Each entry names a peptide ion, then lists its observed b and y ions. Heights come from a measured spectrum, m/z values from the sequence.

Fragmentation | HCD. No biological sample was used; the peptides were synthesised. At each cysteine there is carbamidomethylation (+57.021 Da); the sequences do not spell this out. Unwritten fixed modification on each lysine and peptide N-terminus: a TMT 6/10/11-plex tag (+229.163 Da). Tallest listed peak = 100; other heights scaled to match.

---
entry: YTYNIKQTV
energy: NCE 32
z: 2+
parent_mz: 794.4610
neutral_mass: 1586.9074
m_z: [347.193, 393.234, 466.292, 494.281, 621.368, 657.345, 685.398, 704.450, 735.922, 771.387, 817.534, 884.472, 931.577, 1094.641, 1195.688, 1241.729]
rel_int: [2, 68, 7, 36, 78, 21, 100, 47, 86, 41, 17, 29, 22, 23, 40, 4]
annotation: ["y3", "b1", "y6^2", "b2", "b6^2", "b3", "b7^2", "y4", "b8^2", "b4", "y5", "b5", "y6", "y7", "y8", "b6"]

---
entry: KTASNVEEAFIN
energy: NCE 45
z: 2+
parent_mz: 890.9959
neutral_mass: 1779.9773
m_z: [133.061, 246.145, 530.332, 587.428, 594.853, 659.374, 688.476, 694.893, 759.513, 846.545, 960.588, 1059.656, 1188.699, 1317.741]
rel_int: [12, 5, 56, 18, 100, 41, 8, 5, 6, 6, 26, 5, 6, 3]
annotation: ["y1", "y2", "b6^2", "b1", "b7^2", "b8^2", "b2", "b9^2", "b3", "b4", "b5", "b6", "b7", "b8"]

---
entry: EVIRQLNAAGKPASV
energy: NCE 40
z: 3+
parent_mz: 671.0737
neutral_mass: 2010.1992
m_z: [118.086, 205.118, 276.155, 359.213, 364.237, 373.208, 428.266, 458.281, 484.808, 541.830, 571.365, 577.348, 612.867, 641.377, 720.928, 727.466, 730.466, 777.470, 787.488, 820.006, 827.004, 855.525, 858.525, 929.562, 968.609, 1043.605, 1082.652, 1153.689, 1156.689, 1224.726, 1281.748]
rel_int: [7, 36, 13, 67, 66, 100, 17, 92, 9, 44, 73, 22, 17, 23, 5, 41, 12, 12, 47, 6, 32, 10, 38, 67, 5, 15, 9, 7, 7, 9, 24]
annotation: ["y1", "y2", "y3", "b1", "b4^2", "y4", "b5^2", "b2", "b6^2", "b7^2", "b3", "b8^2", "b9^2", "b10^2", "y12^2", "b4", "y5", "y13^2", "y6", "b11^2", "y14^2", "b5", "y7", "y8", "b6", "y9", "b7", "b8", "y10", "b9", "b10"]

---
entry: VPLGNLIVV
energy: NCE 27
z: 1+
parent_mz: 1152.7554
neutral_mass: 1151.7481
m_z: [329.239, 426.291, 539.375, 596.397, 710.440, 823.524, 824.524, 936.608, 1035.676]
rel_int: [62, 3, 18, 10, 23, 59, 95, 100, 79]
annotation: ["b1", "b2", "b3", "b4", "b5", "b6", "y8", "b7", "b8"]

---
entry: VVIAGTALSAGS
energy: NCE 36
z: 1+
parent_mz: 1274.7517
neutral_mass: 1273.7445
m_z: [329.239, 428.307, 541.391, 612.428, 669.450, 770.497, 841.534, 954.619, 1041.651]
rel_int: [73, 100, 56, 30, 19, 24, 16, 7, 3]
annotation: ["b1", "b2", "b3", "b4", "b5", "b6", "b7", "b8", "b9"]

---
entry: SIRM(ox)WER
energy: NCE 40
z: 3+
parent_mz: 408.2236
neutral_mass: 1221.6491
m_z: [175.119, 293.697, 304.162, 317.202, 367.215, 430.286, 490.241, 586.387]
rel_int: [100, 37, 28, 67, 5, 38, 34, 2]
annotation: ["y1", "b3^2", "y2", "b1", "b4^2", "b2", "y3", "b3"]

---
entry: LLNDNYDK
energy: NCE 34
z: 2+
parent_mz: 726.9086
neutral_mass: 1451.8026
m_z: [343.254, 376.276, 456.338, 491.303, 570.381, 654.366, 685.408, 768.409, 799.451, 883.436, 962.514, 997.479, 1077.541, 1110.563]
rel_int: [70, 100, 32, 18, 15, 12, 53, 39, 12, 9, 5, 16, 23, 17]
annotation: ["b1", "y1", "b2", "y2", "b3", "y3", "b4", "y4", "b5", "y5", "b6", "y6", "b7", "y7"]

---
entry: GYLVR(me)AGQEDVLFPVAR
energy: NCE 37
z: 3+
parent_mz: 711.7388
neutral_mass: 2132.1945
m_z: [175.119, 221.642, 246.156, 287.192, 345.224, 416.766, 442.277, 450.255, 452.284, 480.795, 544.824, 563.339, 589.346, 609.346, 651.346, 662.407, 666.859, 702.430, 716.393, 736.404, 772.935, 785.939, 801.498, 842.481, 846.470, 894.996, 916.525, 924.012, 944.530, 980.049, 1045.568, 1173.626, 1230.648, 1301.685, 1332.711, 1544.863, 1691.932]
rel_int: [56, 3, 5, 5, 2, 7, 33, 11, 1, 2, 4, 25, 21, 8, 1, 24, 100, 25, 58, 1, 68, 2, 45, 4, 38, 2, 14, 4, 4, 8, 9, 2, 7, 9, 2, 2, 2]
annotation: ["y1", "y4^2", "y2", "b1", "y3", "b5^2", "y4", "b2", "b6^2", "b7^2", "b8^2", "b3", "y5", "b9^2", "y12^2", "b4", "b10^2", "y6", "b11^2", "y13^2", "b12^2", "y14^2", "y7", "y15^2", "b13^2", "b14^2", "y8", "y16^2", "b15^2", "b16^2", "y9", "y10", "y11", "y12", "b10", "b12", "b13"]

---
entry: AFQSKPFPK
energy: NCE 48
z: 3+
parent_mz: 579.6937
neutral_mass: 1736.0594
m_z: [237.168, 301.207, 376.276, 448.276, 473.328, 510.816, 537.857, 576.334, 581.373, 620.397, 632.876, 663.366, 681.403, 717.450]
rel_int: [1, 45, 37, 24, 100, 8, 1, 27, 2, 7, 1, 12, 7, 20]
annotation: ["y2^2", "b1", "y1", "b2", "y2", "b5^2", "y5^2", "b3", "y6^2", "y3", "b7^2", "b4", "b8^2", "y4"]

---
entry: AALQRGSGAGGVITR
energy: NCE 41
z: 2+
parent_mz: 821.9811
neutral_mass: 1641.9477
m_z: [175.119, 276.167, 301.207, 372.244, 389.251, 485.328, 485.785, 515.791, 521.304, 545.341, 549.815, 578.325, 579.821, 602.362, 613.387, 627.859, 636.363, 671.881, 673.399, 684.401, 730.421, 734.925, 769.488, 817.453, 874.474, 1041.600, 1098.622, 1155.643, 1254.712, 1367.796]
rel_int: [100, 17, 51, 60, 6, 35, 2, 3, 2, 3, 3, 44, 2, 6, 29, 41, 3, 5, 5, 24, 8, 16, 6, 8, 33, 3, 5, 8, 13, 2]
annotation: ["y1", "y2", "b1", "b2", "y3", "b3", "b8^2", "y11^2", "b9^2", "y5", "b10^2", "b11^2", "y12^2", "y6", "b4", "b12^2", "y13^2", "y14^2", "y7", "b13^2", "y8", "b14^2", "b5", "y9", "y10", "b9", "b10", "b11", "b12", "b13"]

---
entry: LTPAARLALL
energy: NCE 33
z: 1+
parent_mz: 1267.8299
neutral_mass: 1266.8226
m_z: [343.254, 444.302, 585.408, 612.392, 656.445, 683.429, 824.535, 839.530, 925.583, 952.614, 1023.651, 1136.735]
rel_int: [40, 100, 17, 32, 24, 43, 60, 80, 27, 13, 26, 59]
annotation: ["b1", "b2", "y5", "b4", "y6", "b5", "y8", "b6", "y9", "b7", "b8", "b9"]

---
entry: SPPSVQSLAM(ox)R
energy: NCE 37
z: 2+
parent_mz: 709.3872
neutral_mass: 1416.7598
m_z: [175.119, 317.202, 414.255, 502.763, 506.276, 551.290, 593.308, 598.340, 697.408, 721.366, 820.435, 825.467, 907.467, 912.499, 1004.519, 1025.583, 1096.620, 1101.572, 1243.655]
rel_int: [25, 100, 2, 5, 1, 17, 2, 10, 16, 2, 2, 10, 3, 13, 5, 8, 8, 11, 1]
annotation: ["y1", "b1", "b2", "y9^2", "y4", "y10^2", "y5", "b4", "b5", "y6", "y7", "b6", "y8", "b7", "y9", "b8", "b9", "y10", "b10"]

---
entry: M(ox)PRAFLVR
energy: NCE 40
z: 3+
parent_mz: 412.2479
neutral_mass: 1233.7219
m_z: [175.119, 274.187, 315.683, 351.202, 377.206, 381.243, 387.271, 424.736, 429.769, 481.278, 534.340, 605.377, 630.359, 858.531]
rel_int: [100, 22, 2, 2, 10, 3, 37, 4, 43, 1, 36, 52, 1, 2]
annotation: ["y1", "y2", "b3^2", "b4^2", "b1", "y6^2", "y3", "b5^2", "y7^2", "b6^2", "y4", "y5", "b3", "y7"]

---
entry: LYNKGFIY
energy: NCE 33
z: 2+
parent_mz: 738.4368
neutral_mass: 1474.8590
m_z: [295.165, 343.254, 489.313, 506.318, 517.824, 591.358, 620.361, 647.900, 856.513, 970.556, 1034.640, 1133.619, 1181.708]
rel_int: [2, 26, 18, 12, 18, 100, 7, 92, 5, 11, 2, 20, 2]
annotation: ["y2", "b1", "b4^2", "b2", "b5^2", "b6^2", "b3", "b7^2", "y5", "y6", "b5", "y7", "b6"]